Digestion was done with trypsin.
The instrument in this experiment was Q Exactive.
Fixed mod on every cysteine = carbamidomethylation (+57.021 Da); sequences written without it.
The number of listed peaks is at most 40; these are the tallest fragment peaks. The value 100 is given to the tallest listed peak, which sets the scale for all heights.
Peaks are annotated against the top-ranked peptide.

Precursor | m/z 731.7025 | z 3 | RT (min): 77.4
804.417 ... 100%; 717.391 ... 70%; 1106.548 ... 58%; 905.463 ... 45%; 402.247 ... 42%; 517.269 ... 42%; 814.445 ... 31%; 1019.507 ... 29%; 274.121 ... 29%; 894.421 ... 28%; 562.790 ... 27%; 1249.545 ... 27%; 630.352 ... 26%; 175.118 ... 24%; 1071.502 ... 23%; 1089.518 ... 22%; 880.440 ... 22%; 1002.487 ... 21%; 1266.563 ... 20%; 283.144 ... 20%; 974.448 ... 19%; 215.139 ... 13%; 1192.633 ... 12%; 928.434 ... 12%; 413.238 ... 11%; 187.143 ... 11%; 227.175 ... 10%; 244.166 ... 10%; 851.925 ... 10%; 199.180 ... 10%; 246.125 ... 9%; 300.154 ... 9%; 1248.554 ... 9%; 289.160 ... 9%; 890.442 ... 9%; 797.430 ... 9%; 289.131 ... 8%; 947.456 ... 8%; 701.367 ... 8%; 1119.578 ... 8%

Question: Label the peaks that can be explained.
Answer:
- 175.12: y1
- 187.14: internal-TL-CO
- 199.18: internal-LL-CO
- 215.14: internal-TL
- 227.18: internal-LL
- 246.13: a2
- 274.12: b2
- 289.13: internal-CK
- 289.16: y2
- 300.15: internal-PTT
- 402.25: y3
- 413.24: internal-PTTL
- 517.27: y4
- 630.35: y5
- 701.37: b6
- 717.39: y6
- 804.42: y7
- 814.45: b7
- 905.46: y8
- 1002.49: y9-NH3
- 1019.51: y9
- 1089.52: y10-NH3
- 1106.55: y10
- 1248.55: y11-H2O
- 1249.55: y11-NH3
- 1266.56: y11

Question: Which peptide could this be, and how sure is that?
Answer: LCKPTTLLCSNTSSLDINR
Est. probability: 99%
Other candidates: none